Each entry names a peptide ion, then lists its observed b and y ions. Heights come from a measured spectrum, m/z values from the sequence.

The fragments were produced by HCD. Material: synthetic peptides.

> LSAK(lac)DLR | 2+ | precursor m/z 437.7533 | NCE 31
<pre>
	175.12:16% (y(1))
	201.12:27% (b(2))
	272.16:9% (b(3))
	288.20:54% (y(2))
	294.16:1% (b(5)^2)
	302.18:10% (y(4)^2)
	337.70:15% (y(5)^2)
	381.21:10% (y(6)^2)
	403.23:22% (y(3))
	472.28:10% (b(4))
	587.30:3% (b(5))
	603.35:28% (y(4))
	674.38:69% (y(5))
	761.42:100% (y(6))
</pre>

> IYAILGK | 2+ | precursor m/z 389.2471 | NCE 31
<pre>
	147.11:20% (y(1))
	204.13:100% (y(2))
	251.17:1% (y(5)^2)
	277.15:1% (b(2))
	317.22:33% (y(3))
	348.19:37% (b(3))
	430.30:40% (y(4))
	461.28:43% (b(4))
	574.36:3% (b(5))
	631.38:1% (b(6))
	664.40:4% (y(6))
</pre>

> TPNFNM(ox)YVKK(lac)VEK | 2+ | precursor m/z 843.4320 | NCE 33
<pre>
	147.11:81% (y(1))
	199.11:9% (b(2))
	276.16:80% (y(2))
	375.22:70% (y(3))
	460.22:4% (b(4))
	575.34:100% (y(4))
	656.32:8% (b(10)^2)
	1111.52:70% (b(9))
	1311.64:40% (b(10))
	1410.71:14% (b(11))
</pre>

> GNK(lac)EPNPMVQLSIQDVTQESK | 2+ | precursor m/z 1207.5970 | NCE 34
<pre>
	147.11:15% (y(1))
	172.07:10% (b(2))
	234.14:19% (y(2))
	372.19:100% (b(3))
	491.25:16% (y(4))
	501.23:23% (b(4))
	592.29:36% (y(5))
	691.36:21% (y(6))
	806.39:26% (y(7))
	934.45:27% (y(8))
	1134.54:45% (b(20)^2)
	1134.56:45% (y(10))
	1247.65:20% (y(11))
	1375.71:27% (y(12))
	1605.82:13% (y(14))
</pre>

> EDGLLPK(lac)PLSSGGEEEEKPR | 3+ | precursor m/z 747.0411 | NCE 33
<pre>
	175.12:6% (y(1))
	245.08:11% (b(2))
	272.17:9% (y(2))
	302.10:27% (b(3))
	400.27:6% (y(3))
	415.18:17% (b(4))
	515.74:3% (y(9)^2)
	528.27:4% (b(5))
	529.31:4% (y(4))
	559.26:3% (y(10)^2)
	602.78:8% (y(11)^2)
	658.35:5% (y(5))
	707.84:45% (y(13)^2)
	787.39:5% (y(6))
	807.90:12% (y(14)^2)
	856.43:38% (y(15)^2)
	912.97:9% (y(16)^2)
	916.44:1% (y(7))
	973.46:5% (y(8))
	1030.48:13% (y(9))
	1117.51:13% (y(10))
	1204.54:26% (y(11))
	1317.63:4% (y(12))
	1414.68:100% (y(13))
	1614.80:1% (y(14))
	1711.85:1% (y(15))
</pre>

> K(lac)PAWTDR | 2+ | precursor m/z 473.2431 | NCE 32
<pre>
	175.12:100% (y(1))
	290.15:5% (y(2))
	298.18:14% (b(2))
	369.21:16% (b(3))
	373.19:51% (y(6)^2)
	391.19:10% (y(3))
	555.29:6% (b(4))
	577.27:29% (y(4))
	648.31:60% (y(5))
	745.36:88% (y(6))
	771.37:6% (b(6))
</pre>